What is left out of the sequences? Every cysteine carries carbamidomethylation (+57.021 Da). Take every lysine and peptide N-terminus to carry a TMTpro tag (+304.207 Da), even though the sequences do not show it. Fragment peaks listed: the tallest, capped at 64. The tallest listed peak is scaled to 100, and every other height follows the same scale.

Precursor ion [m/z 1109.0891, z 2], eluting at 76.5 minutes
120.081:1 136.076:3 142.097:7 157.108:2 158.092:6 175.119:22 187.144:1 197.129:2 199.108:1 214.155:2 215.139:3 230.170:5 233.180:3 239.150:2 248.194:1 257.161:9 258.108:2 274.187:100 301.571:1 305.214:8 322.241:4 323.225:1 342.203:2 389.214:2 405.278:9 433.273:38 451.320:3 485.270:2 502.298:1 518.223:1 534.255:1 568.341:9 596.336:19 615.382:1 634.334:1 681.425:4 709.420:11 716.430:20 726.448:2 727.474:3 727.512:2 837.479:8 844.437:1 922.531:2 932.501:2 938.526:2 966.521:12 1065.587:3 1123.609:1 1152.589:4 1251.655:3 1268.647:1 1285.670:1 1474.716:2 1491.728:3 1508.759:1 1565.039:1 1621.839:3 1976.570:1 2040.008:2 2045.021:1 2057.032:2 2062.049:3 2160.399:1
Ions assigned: 175.119 -> y(1), 274.187 -> y(2), 389.214 -> y(3), 502.298 -> y(4), 615.382 -> y(5), 716.430 -> y(6), 932.501 -> y(8), 1152.589 -> y(10), 1251.655 -> y(11), 1508.759 -> y(13), 1621.839 -> y(14), 433.273 -> b(1), 596.336 -> b(2), 709.420 -> b(3), 837.479 -> b(4), 966.521 -> b(5), 1065.587 -> b(6), 1285.670 -> b(8), 157.108 -> y(1)-H2O, 158.092 -> y(1)-NH3, 257.161 -> y(2)-NH3, 485.270 -> y(4)-NH3, 1491.728 -> y(13)-NH3, 1268.647 -> b(8)-NH3, 405.278 -> a(1), 568.341 -> a(2), 681.425 -> a(3), 938.526 -> a(5), 187.144 -> internal TI-CO, 197.129 -> internal TI-H2O, 215.139 -> internal TI, 258.108 -> internal QE, 342.203 -> internal ILD, 534.255 -> internal YLQE, 136.076 -> Y immonium, 305.214 -> whole tag
Possible peptides:
- QYLQEVGYTDTILDVR (0.99)
PTMs: only the fixed ones; Formula: C93[13C]7H158N22[15N]2O32; Calculated monoisotopic mass: 2216.1650 Da; Error: -0.6 ppm; Matched intensity: 85%; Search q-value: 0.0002; Source protein: Striatin-3 (Strn3, P58405); Taxon: Rattus norvegicus

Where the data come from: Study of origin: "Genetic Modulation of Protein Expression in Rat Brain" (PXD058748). Species: Rattus norvegicus. Conditions of this sample: material: whole brain. The protease used was trypsin. Tandem mass spectra were obtained on Orbitrap Fusion by means of HCD fragmentation.